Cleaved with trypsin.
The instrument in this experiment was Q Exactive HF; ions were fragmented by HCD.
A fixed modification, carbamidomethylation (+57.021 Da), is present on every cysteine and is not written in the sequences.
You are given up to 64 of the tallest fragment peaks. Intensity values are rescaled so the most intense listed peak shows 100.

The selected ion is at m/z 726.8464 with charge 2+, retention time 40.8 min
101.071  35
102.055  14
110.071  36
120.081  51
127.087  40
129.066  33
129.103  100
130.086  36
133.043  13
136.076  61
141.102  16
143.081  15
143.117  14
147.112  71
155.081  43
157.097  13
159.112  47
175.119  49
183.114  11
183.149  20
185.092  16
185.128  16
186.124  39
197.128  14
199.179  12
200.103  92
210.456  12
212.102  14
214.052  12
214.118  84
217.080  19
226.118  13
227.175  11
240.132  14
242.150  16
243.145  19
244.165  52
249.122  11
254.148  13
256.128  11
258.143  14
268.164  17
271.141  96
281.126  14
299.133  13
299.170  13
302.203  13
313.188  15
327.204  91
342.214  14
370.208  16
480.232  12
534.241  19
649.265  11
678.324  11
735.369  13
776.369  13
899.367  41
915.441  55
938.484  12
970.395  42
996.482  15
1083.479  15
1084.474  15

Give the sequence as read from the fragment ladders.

Neutral mass 1451.678 Da (precursor m/z 726.8464, 2+).

y series, read from the C-terminus, beginning at water plus a proton (19.018):
y1 147.112: +128.094 = K
y? 534.241: +387.129 = unidentified residues
y? 649.265: +115.024 = D
y? 899.367: +250.102 = a gap (could be S + Y, in either order)
y? 970.395: +71.028 = A
y? 1083.479: +113.084 = L/I
The gap from the last y ion to the whole peptide (MH+) is 369.21, which corresponds to unidentified residues

Start at 1.007 (a proton) and follow the b series from the N-terminus:
b? 129.066: +128.059 = a gap (could be Q, or A + G, in either order)
b? 200.103: +71.037 = A
b? 271.141: +71.038 = A
b? 370.208: +99.067 = V

Result: (128.059 Da)AAVLA(250.102 Da)D(387.129 Da)K, incomplete where a mass is shown. L stands for leucine or isoleucine, which have the same mass.

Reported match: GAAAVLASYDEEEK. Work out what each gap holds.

128.059 = GA (calculated 128.059)
250.102 = SY (calculated 250.095)
387.129 = EEE (calculated 387.128)
The whole peptide comes to 1451.678 Da, against 1451.678 measured.

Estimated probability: 99%
Interpreted peaks: 147.112 is y1, 534.241 is y4, 649.265 is y5, 899.367 is y7, 970.395 is y8, 1083.479 is y9, 129.066 is b2, 200.103 is b3, 271.141 is b4, 370.208 is b5, 129.103 is y1-H2O, 130.086 is y1-NH3, 258.143 is y2-H2O, 101.071 is a2, 243.145 is a4, 342.214 is a5, 214.118 is internal-AAA, 242.150 is internal-AAV, 313.188 is internal-AAAV, 102.055 is imm E, 136.076 is imm Y, 1084.474 is y9 iso1